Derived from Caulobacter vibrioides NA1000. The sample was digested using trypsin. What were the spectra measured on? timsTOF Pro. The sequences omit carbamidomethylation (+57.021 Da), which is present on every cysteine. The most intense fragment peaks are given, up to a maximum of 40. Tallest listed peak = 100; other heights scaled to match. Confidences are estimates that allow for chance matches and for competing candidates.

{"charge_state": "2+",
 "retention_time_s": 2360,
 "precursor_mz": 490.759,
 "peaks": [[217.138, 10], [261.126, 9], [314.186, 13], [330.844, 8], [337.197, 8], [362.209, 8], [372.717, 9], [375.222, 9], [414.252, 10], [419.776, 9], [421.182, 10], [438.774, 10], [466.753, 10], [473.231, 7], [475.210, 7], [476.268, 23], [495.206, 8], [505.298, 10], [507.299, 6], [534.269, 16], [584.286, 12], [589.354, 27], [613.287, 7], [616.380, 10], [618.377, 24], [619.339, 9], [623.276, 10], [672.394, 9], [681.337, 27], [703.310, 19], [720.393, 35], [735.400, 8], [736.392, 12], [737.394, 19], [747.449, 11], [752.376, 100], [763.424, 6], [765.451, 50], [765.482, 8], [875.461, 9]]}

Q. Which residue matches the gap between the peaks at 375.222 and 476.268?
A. With a residue mass of 101.048, threonine (T) matches the gap of 101.046.

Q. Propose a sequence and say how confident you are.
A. M[Oxidation]LMLTDIK, probability 98%

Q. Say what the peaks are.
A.
b2 261.13
y3 375.22
y4 476.27
y5 589.35
b6-H2O 703.31
y6 720.39
Likely interfering peptide: TLFLGTLSK (2+, m/z 490.29): b3 362.21, y5 505.30, y6 618.38, y7 765.45